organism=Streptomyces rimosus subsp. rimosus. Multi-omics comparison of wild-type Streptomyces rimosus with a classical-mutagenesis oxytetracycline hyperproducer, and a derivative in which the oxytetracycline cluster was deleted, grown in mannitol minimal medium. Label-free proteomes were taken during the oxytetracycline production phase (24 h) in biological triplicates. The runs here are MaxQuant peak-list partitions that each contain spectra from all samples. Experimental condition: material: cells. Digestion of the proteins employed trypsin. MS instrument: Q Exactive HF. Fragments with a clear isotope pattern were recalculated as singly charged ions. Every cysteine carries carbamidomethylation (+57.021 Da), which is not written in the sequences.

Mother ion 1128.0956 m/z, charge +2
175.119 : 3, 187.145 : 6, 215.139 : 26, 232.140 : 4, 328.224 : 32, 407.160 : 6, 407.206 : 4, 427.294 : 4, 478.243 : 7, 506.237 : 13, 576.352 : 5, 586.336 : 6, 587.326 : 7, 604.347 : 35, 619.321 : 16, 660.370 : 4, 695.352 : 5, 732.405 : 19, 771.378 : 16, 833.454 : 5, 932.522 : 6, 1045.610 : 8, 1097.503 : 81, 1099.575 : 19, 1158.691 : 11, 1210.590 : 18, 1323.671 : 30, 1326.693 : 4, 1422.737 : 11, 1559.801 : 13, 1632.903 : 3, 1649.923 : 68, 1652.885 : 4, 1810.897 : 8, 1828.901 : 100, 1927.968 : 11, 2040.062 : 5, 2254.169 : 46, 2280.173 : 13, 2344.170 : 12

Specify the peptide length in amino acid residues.
Its length is 21 residues.

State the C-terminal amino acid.
Arginine, i.e. R.

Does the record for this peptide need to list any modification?
No reportable modification.

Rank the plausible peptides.
1. TLLVPGDHVLIPNDAYGGTFR 0.99

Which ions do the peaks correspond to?
175.119 = y1, 187.145 = a2, 215.139 = b2, 328.224 = b3, 407.160 = internal DAYG, 427.294 = b4, 506.237 = internal PGDHV, 619.321 = internal PGDHVL, 771.378 = y7, 833.454 = b8, 932.522 = b9, 1045.610 = b10, 1097.503 = y10, 1158.691 = b11, 1210.590 = y11, 1323.671 = y12, 1422.737 = y13, 1559.801 = y14, 1810.897 = y17-H2O, 1828.901 = y17, 1927.968 = y18

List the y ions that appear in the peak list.
y1, y7, y10, y11, y12, y13, y14, y17 and y18.